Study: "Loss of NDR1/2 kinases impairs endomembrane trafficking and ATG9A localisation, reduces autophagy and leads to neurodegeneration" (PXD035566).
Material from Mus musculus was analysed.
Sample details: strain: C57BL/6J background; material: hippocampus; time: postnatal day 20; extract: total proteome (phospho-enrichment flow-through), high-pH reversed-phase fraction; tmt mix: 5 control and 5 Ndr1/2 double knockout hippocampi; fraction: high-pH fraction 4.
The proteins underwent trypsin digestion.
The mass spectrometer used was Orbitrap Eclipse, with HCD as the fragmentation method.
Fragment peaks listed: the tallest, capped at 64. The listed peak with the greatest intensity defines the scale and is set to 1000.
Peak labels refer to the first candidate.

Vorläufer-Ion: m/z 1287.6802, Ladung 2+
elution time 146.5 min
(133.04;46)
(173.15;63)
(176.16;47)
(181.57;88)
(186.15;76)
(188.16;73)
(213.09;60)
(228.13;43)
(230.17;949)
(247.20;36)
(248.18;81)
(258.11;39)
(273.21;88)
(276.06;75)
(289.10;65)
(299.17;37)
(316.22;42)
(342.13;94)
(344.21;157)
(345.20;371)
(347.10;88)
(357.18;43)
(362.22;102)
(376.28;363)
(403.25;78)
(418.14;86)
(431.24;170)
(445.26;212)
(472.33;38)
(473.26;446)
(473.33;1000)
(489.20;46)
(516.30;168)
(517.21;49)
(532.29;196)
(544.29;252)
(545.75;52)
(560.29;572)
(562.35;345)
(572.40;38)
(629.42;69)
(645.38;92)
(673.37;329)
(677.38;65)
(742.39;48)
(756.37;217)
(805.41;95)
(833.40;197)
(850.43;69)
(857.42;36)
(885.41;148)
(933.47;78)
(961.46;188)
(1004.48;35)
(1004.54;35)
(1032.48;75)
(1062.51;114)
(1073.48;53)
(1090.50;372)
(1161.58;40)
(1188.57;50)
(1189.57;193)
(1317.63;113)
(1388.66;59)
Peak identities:
  228.13 internal-GLG
  230.17 intact tag
  342.13 internal-PDE
  345.20 b1
  376.28 y1
  445.26 a2
  473.26 b2
  489.20 internal-PDEF
  516.30 a3
  544.29 b3
  562.35 y2
  677.38 y3
  756.37 b5
  857.42 a6
  885.41 b6
  1004.48 a7
  1004.54 y7
  1032.48 b7
  1188.57 b9
Putative IDs:
1) [TMT6plex]-DQAPDEFVGLGLVGGNVDWK[TMT6plex] (99%)
PTMs: a TMT 6/10/11-plex tag on the N-terminus and a TMT 6/10/11-plex tag on K20 | Molecular formula: C111[13C]8H182N26[15N]2O35 | Calculated monoisotopic mass: 2573.3531 Da | Error: -2.8 ppm | Cleavages seen: 11 of 19 | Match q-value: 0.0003 | Precursor neutral mass: 2573.346 Da
Probably mixed in: [TMT6plex]-NSEIC[Carbamidomethyl]QEVQAVC[Carbamidomethyl]DALGVPK[TMT6plex]/2 at m/z 1288.16, with b2 431.24, y2 473.33, b3 560.29, y3 572.40, y4 629.42, b4 673.37, b5 833.40, b6 961.46, b7 1090.50, b8 1189.57, b9 1317.63, b10 1388.66